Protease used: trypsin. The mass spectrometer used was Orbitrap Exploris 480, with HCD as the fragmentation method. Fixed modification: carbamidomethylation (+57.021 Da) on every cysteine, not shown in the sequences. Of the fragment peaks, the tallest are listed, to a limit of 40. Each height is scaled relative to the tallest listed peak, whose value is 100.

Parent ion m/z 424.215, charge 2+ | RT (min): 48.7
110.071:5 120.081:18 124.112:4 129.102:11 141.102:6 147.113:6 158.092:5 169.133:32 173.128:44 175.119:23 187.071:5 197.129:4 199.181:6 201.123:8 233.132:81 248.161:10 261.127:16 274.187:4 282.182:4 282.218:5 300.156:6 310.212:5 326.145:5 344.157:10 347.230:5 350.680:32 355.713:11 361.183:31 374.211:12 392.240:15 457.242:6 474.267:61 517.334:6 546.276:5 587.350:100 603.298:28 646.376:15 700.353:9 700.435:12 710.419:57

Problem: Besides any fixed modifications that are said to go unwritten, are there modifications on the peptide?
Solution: Nope.

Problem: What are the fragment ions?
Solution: 175.119 y1, 546.276 y4, 603.298 y5, 700.353 y6, 350.680 y6 2+, 158.092 y1-NH3, 110.071 H immonium, 120.081 F immonium

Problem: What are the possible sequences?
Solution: FPGAHYR - 98%